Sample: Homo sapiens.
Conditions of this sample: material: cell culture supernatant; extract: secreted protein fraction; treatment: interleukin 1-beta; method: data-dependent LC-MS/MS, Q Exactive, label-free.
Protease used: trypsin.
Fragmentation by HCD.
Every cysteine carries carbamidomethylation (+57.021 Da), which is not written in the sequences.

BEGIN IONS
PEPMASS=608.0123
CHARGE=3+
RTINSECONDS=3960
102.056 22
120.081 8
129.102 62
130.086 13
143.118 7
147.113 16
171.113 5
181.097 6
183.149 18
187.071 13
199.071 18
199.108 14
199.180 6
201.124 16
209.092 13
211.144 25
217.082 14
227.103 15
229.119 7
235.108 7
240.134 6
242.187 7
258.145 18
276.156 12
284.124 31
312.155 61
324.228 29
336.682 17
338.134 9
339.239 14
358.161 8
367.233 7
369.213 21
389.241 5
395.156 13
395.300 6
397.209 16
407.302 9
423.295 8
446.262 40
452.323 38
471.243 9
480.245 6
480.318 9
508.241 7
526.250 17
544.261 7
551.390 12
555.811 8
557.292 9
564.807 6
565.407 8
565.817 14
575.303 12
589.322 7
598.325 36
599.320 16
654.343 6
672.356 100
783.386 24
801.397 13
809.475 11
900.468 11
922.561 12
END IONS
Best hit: (+42.01)-DTVIKPLLVEPEGLEK (99%)
Molecular formula: C83H140N18O27 | Protein: Alpha-2-macroglobulin (A2M, P01023) | Residues: 897-912 | Species: Homo sapiens | Residues whose order the peaks leave open: D1-V3, K5-L7
Labelled peaks:
102.056,immonium E
129.102,y1-H2O+
130.086,y1-NH3+
147.113,y1+
258.145,y2-H2O+
276.156,y2+
284.124,PEG internal
324.228,PLL internal
336.682,y6++
339.239,IKP internal
358.161,b3+
389.241,y3+
397.209,PEGL internal
423.295,PLLV internal
446.262,y4+
452.323,IKPL internal
471.243,b4+
526.250,PEGLE internal
557.292,y5-H2O+
575.303,y5+
654.343,y6-H2O+
672.356,y6+
783.386,y7-H2O+
801.397,y7+
809.475,b7+
900.468,y8+
922.561,b8+